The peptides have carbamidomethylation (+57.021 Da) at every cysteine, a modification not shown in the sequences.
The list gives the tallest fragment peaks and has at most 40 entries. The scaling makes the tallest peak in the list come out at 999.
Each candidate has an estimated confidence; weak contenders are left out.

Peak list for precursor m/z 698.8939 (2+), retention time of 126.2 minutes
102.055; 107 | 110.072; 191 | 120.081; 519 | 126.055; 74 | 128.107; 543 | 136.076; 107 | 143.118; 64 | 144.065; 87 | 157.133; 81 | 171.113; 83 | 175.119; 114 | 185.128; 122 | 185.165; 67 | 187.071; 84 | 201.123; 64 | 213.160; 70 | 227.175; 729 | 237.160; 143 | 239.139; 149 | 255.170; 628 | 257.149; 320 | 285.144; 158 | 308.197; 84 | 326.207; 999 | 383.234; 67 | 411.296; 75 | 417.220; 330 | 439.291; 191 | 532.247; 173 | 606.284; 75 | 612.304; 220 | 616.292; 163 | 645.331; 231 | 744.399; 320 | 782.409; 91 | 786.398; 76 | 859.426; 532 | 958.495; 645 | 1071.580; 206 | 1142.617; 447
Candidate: (+42.01)-LVAIVDVIDQNR (near certain, 99%)
Calculated monoisotopic mass: 1395.7722 Da; Precursor error: +0.8 ppm; Matched intensity: 73%; Protein: Large ribosomal subunit protein eL14 (RPL14, P50914); Position in protein: 24-35; Observed mass: 1395.773 Da; Order taken from the database: L1-V2, Q10-N11
Peaks accounted for:
102.055; 107 = ? | 110.072; 191 = ? | 120.081; 519 = ? | 126.055; 74 = ? | 128.107; 543 = a1 | 136.076; 107 = ? | 143.118; 64 = internal VA-CO | 144.065; 87 = ? | 157.133; 81 = internal AI-CO | 171.113; 83 = internal VA | 175.119; 114 = y1 | 185.128; 122 = internal AI | 185.165; 67 = internal IV-CO | 187.071; 84 = ? | 201.123; 64 = ? | 213.160; 70 = internal IV | 227.175; 729 = a2 | 237.160; 143 = b2-H2O | 239.139; 149 = ? | 255.170; 628 = b2 | 257.149; 320 = ? | 285.144; 158 = ? | 308.197; 84 = b3-H2O | 326.207; 999 = b3 | 383.234; 67 = ? | 411.296; 75 = a4 | 417.220; 330 = y3 | 439.291; 191 = b4 | 532.247; 173 = y4 | 606.284; 75 = ? | 612.304; 220 = ? | 616.292; 163 = ? | 645.331; 231 = y5 | 744.399; 320 = y6 | 782.409; 91 = ? | 786.398; 76 = ? | 859.426; 532 = y7 | 958.495; 645 = y8 | 1071.580; 206 = y9 | 1142.617; 447 = y10

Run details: Sample species: Homo sapiens. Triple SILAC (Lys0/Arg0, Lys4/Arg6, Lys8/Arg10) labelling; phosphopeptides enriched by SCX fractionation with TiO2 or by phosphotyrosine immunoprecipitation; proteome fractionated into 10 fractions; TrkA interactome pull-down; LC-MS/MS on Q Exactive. Sample conditions: strain: SH-SY5Y; material: cells; genotype: tetracycline-inducible TrkA expression, induced; treatment: NGF, unstimulated control (SILAC mix); method: Q Exactive, triple SILAC labelling; extract: whole proteome, fractionated; silac time points: 0, 24, 48 h; fraction: F9. Cleavage enzyme: trypsin. Fragmentation mode: HCD.